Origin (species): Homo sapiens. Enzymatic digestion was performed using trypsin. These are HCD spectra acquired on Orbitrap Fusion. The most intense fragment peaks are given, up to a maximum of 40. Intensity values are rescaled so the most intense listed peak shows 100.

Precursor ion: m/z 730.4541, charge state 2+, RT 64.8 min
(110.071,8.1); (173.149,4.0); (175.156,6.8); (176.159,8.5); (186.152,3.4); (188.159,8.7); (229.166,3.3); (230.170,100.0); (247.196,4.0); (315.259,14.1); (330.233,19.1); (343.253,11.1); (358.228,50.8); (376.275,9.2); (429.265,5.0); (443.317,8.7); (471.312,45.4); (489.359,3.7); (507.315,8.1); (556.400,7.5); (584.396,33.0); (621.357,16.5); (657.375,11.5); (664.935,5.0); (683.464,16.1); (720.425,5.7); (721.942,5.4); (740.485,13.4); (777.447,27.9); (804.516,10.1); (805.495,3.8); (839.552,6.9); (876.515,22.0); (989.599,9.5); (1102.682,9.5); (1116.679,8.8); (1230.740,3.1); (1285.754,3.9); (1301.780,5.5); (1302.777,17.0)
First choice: [TMT6plex]-QLIVGVNK[TMT6plex]M (confidence 0.99)
Cleavages seen: 7 of 8
Peptide ends: one end was not made by the enzyme
Fragment matches: 507.315 y2, 621.357 y3, 720.425 y4, 777.447 y5, 876.515 y6, 989.599 y7, 1102.682 y8, 358.228 b1, 471.312 b2, 584.396 b3, 683.464 b4, 740.485 b5, 839.552 b6, 330.233 a1, 443.317 a2, 556.400 a3, 721.942 parent-NH3(2+), 230.170 cleaved tag